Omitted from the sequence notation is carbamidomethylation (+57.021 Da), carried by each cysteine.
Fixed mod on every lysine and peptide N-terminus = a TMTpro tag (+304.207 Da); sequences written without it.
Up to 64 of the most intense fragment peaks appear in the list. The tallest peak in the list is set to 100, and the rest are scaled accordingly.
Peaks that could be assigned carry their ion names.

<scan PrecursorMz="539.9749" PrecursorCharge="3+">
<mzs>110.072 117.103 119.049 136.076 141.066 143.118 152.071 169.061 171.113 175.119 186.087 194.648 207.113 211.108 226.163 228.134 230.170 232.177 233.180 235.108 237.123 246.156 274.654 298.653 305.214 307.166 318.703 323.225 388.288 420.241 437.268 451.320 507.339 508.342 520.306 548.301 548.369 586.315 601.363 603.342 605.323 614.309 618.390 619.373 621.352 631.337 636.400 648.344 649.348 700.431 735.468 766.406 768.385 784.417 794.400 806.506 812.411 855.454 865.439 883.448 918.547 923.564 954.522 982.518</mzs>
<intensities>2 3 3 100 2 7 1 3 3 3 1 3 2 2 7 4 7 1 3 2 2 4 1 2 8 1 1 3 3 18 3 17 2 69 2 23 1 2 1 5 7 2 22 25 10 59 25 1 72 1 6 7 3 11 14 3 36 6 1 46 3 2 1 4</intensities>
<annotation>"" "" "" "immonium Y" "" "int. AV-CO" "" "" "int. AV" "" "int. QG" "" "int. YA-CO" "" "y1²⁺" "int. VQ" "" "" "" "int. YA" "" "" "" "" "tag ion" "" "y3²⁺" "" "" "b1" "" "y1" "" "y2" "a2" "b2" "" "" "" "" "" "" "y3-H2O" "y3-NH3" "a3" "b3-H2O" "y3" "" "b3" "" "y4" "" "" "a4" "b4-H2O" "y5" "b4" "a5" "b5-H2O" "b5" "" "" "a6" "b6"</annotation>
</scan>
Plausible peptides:
* DQTYAVQGK (confidence 99%)
Mods: only the fixed ones | Molecular formula: C59[13C]14H118N14[15N]4O22 | Calculated monoisotopic mass: 1616.9019 Da | Explained intensity: 87% | Bonds covered: 8 of 8 | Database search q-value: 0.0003 | From protein: Popeye domain-containing protein 2 isoform X1 (POPDC2, A0A9F2R424) | Position in protein: 143-151 | Organism: Python bivittatus | Observed mass: 1616.903 Da

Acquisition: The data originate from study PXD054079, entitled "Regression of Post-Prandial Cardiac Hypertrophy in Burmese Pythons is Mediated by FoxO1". This sample is of Python bivittatus origin. Conditions of this sample: material: heart ventricle tissue; mixed: pooled feeding timepoints (TMT multiplex). For digestion, trypsin was used. The mass spectrometer used for acquisition was Q Exactive HF-X. Charge deconvolution was applied to those fragments whose charge was readable.